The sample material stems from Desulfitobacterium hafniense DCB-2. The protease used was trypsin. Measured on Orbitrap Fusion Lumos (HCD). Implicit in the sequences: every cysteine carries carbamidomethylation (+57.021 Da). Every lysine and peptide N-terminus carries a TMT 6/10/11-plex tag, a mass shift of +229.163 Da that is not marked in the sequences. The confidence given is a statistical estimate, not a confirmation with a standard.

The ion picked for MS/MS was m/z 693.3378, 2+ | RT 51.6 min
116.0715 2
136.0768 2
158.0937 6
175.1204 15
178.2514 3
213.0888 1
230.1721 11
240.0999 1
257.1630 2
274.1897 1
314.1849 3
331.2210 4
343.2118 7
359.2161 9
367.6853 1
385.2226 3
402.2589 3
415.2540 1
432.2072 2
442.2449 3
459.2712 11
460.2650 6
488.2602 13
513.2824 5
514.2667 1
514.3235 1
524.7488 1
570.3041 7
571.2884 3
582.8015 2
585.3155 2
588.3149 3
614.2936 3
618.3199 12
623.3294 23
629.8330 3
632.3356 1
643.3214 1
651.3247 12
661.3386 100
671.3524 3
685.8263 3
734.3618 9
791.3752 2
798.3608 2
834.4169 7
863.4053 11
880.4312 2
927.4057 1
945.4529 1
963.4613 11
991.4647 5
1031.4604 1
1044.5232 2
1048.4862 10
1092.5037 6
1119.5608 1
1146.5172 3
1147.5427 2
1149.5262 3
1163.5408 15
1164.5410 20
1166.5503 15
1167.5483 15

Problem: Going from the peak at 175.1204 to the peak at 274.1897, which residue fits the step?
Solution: Gap 99.0693: valine (V), residue mass 99.0684.

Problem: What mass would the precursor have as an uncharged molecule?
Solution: 1384.661 Da, the result of (m/z minus 1.00728) times 2.

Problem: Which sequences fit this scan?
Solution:
  EEYM[+15.9949]EQGVR, probability 99%

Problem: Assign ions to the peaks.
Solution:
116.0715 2 ?
136.0768 2 imm Y
158.0937 6 y1-NH3
175.1204 15 y1
178.2514 3 ?
213.0888 1 ?
230.1721 11 whole tag
240.0999 1 ?
257.1630 2 y2-NH3
274.1897 1 y2
314.1849 3 y3-NH3
331.2210 4 a1
343.2118 7 ?
359.2161 9 b1
367.6853 1 ?
385.2226 3 ?
402.2589 3 ?
415.2540 1 ?
432.2072 2 ?
442.2449 3 y4-NH3
459.2712 11 y4
460.2650 6 a2
488.2602 13 b2
513.2824 5 ?
514.2667 1 ?
514.3235 1 ?
524.7488 1 ?
570.3041 7 y5-H2O
571.2884 3 y5-NH3
582.8015 2 ?
585.3155 2 ?
588.3149 3 y5
614.2936 3 ?
618.3199 12 ?
623.3294 23 a3
629.8330 3 ?
632.3356 1 ?
643.3214 1 ?
651.3247 12 b3
661.3386 100 p-CH4SO^2
671.3524 3 y6-CH4SO
685.8263 3 ?
734.3618 9 b4-CH4SO
791.3752 2 ?
798.3608 2 b4
834.4169 7 y7-CH4SO
863.4053 11 b5-CH4SO
880.4312 2 ?
927.4057 1 b5
945.4529 1 ?
963.4613 11 y8-CH4SO
991.4647 5 b6-CH4SO
1031.4604 1 ?
1044.5232 2 ?
1048.4862 10 b7-CH4SO
1092.5037 6 ?
1119.5608 1 ?
1146.5172 3 ?
1147.5427 2 ?
1149.5262 3 ?
1163.5408 15 ?
1164.5410 20 ?
1166.5503 15 ?
1167.5483 15 ?

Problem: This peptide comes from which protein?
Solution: Glycosyl transferase group 1 (Dhaf_4496, B8FWJ9), residues 41 to 49.

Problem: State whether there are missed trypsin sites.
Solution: No.

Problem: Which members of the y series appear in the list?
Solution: y1, y2, y4 and y5.

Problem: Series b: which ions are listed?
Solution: b1, b2, b3, b4 and b5.